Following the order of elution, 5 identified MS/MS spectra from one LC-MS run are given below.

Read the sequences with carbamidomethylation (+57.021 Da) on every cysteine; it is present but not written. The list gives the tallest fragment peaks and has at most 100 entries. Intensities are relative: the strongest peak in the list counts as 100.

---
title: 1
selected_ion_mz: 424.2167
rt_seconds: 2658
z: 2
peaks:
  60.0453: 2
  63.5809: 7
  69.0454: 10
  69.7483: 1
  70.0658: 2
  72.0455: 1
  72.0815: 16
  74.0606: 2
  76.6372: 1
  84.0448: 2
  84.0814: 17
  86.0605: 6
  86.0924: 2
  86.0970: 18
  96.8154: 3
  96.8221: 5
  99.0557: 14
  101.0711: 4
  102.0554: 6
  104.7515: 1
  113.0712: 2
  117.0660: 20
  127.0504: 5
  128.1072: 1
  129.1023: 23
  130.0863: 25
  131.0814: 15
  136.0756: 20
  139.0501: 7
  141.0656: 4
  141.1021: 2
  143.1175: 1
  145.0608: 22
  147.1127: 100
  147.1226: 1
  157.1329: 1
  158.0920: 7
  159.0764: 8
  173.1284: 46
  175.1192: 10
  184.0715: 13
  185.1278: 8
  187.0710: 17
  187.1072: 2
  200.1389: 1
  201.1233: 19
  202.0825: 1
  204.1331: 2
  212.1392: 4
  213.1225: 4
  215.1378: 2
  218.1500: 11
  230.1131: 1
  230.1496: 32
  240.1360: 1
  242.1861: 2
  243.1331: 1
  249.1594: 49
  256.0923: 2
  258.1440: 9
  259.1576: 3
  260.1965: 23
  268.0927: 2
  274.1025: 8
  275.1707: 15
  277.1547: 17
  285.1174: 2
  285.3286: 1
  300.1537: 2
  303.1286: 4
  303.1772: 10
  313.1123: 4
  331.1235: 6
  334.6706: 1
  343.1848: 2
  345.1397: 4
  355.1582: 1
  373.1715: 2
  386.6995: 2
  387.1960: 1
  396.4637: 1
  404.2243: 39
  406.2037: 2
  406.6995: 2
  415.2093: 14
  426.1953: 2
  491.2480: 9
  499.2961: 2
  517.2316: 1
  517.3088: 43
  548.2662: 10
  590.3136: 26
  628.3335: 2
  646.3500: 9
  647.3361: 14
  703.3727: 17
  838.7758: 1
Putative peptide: GSGELTQR - 0.99
Chemical formula: C33H58N12O14 | Bond coverage: 6 of 7
Annotated peaks: {"y1 +R": 175.1192, "y2 +Q": 303.1772, "y3 +T": 404.2243, "y4 +L": 517.3088, "y4^2+": 259.1576, "y5 +E": 646.3500, "y6 +G": 703.3727, "b2 +GS": 145.0608, "b3 +G": 202.0825, "b4 +E": 331.1235, "y1-NH3": 158.0920, "y3-NH3": 387.1960, "y4-H2O": 499.2961, "y6-H2O^2+": 343.1848, "y7-H2O^2+": 386.6995, "b2-H2O": 127.0504, "b3-H2O": 184.0715, "b4-H2O": 313.1123, "b5-H2O": 426.1953, "a2": 117.0660, "a4": 303.1286, "precursor-H2O^2+": 415.2093, "int. SGE-H2O": 256.0923, "int. SGE": 274.1025, "int. GEL": 300.1537, "immonium S": 60.0453, "immonium T": 74.0606, "immonium E-H2O": 84.0448, "immonium L/I": 86.0970, "immonium Q": 101.0711, "immonium E": 102.0554}

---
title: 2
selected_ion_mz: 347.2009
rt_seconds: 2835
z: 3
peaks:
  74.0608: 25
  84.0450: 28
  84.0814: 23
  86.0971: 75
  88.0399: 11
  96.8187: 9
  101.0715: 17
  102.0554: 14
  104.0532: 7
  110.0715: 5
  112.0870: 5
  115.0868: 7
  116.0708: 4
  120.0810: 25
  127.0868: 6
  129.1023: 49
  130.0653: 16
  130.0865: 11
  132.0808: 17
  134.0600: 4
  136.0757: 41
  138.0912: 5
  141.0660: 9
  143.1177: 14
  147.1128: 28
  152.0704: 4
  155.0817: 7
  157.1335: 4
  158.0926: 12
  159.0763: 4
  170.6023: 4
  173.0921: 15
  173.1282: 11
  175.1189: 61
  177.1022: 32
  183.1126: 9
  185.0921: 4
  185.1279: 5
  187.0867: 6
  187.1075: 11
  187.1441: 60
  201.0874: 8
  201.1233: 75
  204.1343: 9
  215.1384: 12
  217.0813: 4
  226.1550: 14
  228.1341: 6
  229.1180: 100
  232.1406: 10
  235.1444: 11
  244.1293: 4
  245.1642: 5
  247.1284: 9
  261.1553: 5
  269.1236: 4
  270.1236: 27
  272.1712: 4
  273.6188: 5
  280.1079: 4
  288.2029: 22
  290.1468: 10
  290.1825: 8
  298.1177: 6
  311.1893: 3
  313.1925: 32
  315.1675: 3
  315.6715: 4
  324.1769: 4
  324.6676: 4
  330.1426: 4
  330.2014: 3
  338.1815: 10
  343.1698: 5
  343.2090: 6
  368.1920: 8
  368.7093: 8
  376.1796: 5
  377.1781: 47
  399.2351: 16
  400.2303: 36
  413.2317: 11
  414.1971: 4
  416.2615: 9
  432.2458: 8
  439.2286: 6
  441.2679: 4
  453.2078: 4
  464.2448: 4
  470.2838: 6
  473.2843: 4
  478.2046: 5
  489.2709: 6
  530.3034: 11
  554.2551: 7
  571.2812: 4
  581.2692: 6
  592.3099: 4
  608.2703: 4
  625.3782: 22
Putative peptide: TLAEPKPQR - 0.85
Chemical formula: C45H78N14O14 | Bond coverage: 4 of 8
Annotated peaks: {"y1 +R": 175.1189, "y3 +PQ": 400.2303, "y5 +PK": 625.3782, "y5^2+": 313.1925, "y7^2+ +AE": 413.2317, "b2 +TL": 215.1384, "y1-NH3": 158.0926, "y6-H2O^2+": 368.7093, "a1": 74.0608, "a2": 187.1441, "immonium E-H2O": 84.0450, "immonium K-NH3": 84.0814, "immonium L/I": 86.0971, "immonium Q": 101.0715, "immonium E": 102.0554, "immonium R-NH3": 112.0870}

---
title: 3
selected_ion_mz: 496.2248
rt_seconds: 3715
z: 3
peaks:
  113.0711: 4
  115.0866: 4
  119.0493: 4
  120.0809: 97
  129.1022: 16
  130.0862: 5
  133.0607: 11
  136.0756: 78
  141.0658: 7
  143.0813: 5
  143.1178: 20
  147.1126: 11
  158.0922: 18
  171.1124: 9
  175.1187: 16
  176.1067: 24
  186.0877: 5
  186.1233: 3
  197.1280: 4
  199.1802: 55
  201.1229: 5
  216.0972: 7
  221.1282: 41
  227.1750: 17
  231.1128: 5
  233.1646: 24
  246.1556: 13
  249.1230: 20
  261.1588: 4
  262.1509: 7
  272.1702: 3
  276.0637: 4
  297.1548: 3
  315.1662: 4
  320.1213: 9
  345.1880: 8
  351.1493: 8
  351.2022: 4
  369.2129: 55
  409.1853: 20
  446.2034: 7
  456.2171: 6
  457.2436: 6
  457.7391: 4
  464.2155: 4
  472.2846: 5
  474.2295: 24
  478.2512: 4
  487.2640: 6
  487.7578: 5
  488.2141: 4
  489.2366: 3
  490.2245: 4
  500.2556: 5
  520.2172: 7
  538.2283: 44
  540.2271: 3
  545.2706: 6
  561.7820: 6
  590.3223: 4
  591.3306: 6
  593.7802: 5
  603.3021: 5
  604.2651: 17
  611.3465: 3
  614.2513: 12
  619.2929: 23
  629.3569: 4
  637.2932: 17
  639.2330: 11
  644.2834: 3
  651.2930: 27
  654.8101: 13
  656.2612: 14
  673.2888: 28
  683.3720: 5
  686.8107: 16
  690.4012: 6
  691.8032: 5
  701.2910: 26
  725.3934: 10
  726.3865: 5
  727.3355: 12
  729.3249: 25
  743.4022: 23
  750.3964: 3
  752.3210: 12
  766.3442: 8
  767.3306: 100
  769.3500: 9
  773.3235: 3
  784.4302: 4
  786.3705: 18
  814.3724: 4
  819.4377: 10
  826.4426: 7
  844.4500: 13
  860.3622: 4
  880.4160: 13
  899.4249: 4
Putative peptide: NADRTDLYEM[Oxidation]SR - 0.99
Chemical formula: C59H95N19O24S | Bond coverage: 9 of 11
Annotated peaks: {"y1 +R": 175.1187, "y2 +S": 262.1509, "y3 +M[Oxidation]": 409.1853, "y4 +E": 538.2283, "y5 +Y": 701.2910, "y5^2+": 351.1493, "y6 +L": 814.3724, "y9^2+ +RTD": 593.7802, "y10^2+ +D": 651.2930, "y11^2+ +A": 686.8107, "b2 +NA": 186.0877, "b6": 673.2888, "b7 +L": 786.3705, "y3-CH4SO": 345.1880, "y4-CH4SO": 474.2295, "y4-H2O": 520.2172, "y5-CH4SO": 637.2932, "y9-CH4SO^2+": 561.7820, "y10-CH4SO^2+": 619.2929, "y11-CH4SO^2+": 654.8101, "b6-NH3": 656.2612, "b7-NH3": 769.3500, "a2": 158.0922, "precursor-H2O^3+": 490.2245, "immonium Y": 136.0756}

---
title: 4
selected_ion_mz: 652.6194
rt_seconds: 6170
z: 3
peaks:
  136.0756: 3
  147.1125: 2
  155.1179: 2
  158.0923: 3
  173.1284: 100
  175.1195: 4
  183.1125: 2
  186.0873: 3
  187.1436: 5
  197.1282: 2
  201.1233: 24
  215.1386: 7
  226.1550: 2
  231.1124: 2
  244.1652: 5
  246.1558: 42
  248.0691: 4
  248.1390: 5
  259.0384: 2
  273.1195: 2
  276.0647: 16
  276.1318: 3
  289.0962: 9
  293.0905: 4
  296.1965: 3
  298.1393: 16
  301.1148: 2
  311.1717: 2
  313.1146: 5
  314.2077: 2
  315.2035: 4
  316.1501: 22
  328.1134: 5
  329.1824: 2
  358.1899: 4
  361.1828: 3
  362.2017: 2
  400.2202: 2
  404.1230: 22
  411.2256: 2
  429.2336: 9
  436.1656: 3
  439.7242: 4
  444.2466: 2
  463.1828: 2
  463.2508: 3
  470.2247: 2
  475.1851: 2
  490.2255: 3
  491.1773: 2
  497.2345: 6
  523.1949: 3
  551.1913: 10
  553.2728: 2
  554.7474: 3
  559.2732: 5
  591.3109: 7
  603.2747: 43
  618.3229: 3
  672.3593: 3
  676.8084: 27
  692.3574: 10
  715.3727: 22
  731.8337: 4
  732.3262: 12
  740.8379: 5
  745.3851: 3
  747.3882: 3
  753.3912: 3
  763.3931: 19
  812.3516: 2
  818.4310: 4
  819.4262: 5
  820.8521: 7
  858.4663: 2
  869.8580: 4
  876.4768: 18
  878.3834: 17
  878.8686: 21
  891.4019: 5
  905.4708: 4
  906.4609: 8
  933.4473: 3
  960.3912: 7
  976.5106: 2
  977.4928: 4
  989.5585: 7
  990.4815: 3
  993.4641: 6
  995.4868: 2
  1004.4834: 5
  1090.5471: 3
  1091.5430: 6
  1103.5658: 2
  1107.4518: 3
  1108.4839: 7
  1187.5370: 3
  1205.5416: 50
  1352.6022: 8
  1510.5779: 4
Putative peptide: TVDCQFPDDYPKEDAR - 0.99
Chemical formula: C83H122N22O31S | Bond coverage: 14 of 15
Annotated peaks: {"y1 +R": 175.1195, "y2 +A": 246.1558, "y3 +D": 361.1828, "y4 +E": 490.2255, "y5 +K": 618.3229, "y6 +P": 715.3727, "y6^2+": 358.1899, "y7^2+ +Y": 439.7242, "y8 +D": 993.4641, "y8^2+": 497.2345, "y9 +D": 1108.4839, "y9^2+": 554.7474, "y10 +P": 1205.5416, "y10^2+": 603.2747, "y11 +F": 1352.6022, "y11^2+": 676.8084, "y12^2+ +Q": 740.8379, "y13^2+ +C": 820.8521, "b2 +TV": 201.1233, "b3 +D": 316.1501, "y1-NH3": 158.0923, "y10-H2O": 1187.5370, "y12-H2O^2+": 731.8337, "y12-NH3^2+": 732.3262, "y14-NH3^2+": 869.8580, "b2-H2O": 183.1125, "b3-H2O": 298.1393, "a2": 173.1284, "int. PK": 226.1550, "int. DC-CO": 248.0691, "int. QF-CO": 248.1390, "int. DC": 276.0647, "int. QF": 276.1318, "int. CQ": 289.0962, "int. PDD": 328.1134, "int. DCQ": 404.1230, "int. CQF": 436.1656, "int. PKED": 470.2247, "int. FPDD": 475.1851, "int. PDDY": 491.1773, "int. DCQF": 551.1913, "immonium Y": 136.0756}
Looks chimeric with: DSIILATGATGTGK, 2+, precursor 652.86. Ions: y1 147.1125, y4 362.2017, b4 429.2336, y5 463.2508, y7 591.3109, y8 692.3574, y9 763.3931, y10 876.4768, y11 989.5585

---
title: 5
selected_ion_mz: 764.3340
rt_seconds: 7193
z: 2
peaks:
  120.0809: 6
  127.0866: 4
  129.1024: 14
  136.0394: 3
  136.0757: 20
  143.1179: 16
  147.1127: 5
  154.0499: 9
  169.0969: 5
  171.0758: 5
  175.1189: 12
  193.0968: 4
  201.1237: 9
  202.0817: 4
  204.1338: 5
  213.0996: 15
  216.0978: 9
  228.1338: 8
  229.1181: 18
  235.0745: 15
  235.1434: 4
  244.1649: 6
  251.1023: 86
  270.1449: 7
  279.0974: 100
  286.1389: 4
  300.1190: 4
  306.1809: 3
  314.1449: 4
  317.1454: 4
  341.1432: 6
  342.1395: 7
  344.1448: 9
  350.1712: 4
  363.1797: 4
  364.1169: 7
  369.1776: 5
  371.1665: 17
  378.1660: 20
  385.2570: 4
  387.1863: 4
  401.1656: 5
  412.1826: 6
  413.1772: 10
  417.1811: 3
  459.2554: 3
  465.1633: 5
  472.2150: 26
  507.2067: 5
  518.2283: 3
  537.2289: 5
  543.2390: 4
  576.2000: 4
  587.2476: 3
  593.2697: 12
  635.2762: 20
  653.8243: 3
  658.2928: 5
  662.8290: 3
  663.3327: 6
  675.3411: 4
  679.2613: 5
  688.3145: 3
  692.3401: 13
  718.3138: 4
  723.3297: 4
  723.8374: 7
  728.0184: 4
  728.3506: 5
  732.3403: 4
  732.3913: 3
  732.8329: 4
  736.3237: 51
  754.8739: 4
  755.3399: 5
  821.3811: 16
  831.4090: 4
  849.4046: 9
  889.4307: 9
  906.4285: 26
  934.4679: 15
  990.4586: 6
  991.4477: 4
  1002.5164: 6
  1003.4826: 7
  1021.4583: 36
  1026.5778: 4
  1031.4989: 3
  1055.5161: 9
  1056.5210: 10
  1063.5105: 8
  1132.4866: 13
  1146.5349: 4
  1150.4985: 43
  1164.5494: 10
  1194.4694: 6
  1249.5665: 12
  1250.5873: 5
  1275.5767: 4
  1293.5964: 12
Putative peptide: DYVEDGITYTGTHG - 0.99
Chemical formula: C66H94N16O26 | Bond coverage: 11 of 13
Annotated peaks: {"y2 +HG": 213.0996, "y3 +T": 314.1449, "y4 +G": 371.1665, "y5 +T": 472.2150, "y6 +Y": 635.2762, "y7 +T": 736.3237, "y8 +I": 849.4046, "y9 +G": 906.4285, "y10 +D": 1021.4583, "y11 +E": 1150.4985, "y12 +V": 1249.5665, "b2 +DY": 279.0974, "b3 +V": 378.1660, "b4 +E": 507.2067, "b6 +DG": 679.2613, "y7-H2O": 718.3138, "y11-H2O": 1132.4866, "a2": 251.1023, "a3": 350.1712, "int. VE-CO": 201.1237, "int. VE": 229.1181, "int. DGI": 286.1389, "int. VED": 344.1448, "int. DGIT": 387.1863, "int. VEDG": 401.1656, "immonium Y": 136.0757}

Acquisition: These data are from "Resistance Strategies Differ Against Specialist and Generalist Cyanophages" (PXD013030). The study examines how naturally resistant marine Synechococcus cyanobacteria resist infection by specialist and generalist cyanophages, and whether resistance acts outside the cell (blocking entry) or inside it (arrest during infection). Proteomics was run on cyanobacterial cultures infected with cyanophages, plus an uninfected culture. Sample conditions: organism: Synechococcus; treatment: uninfected. Digested with trypsin. Acquisition details: instrument Q Exactive, fragmentation HCD.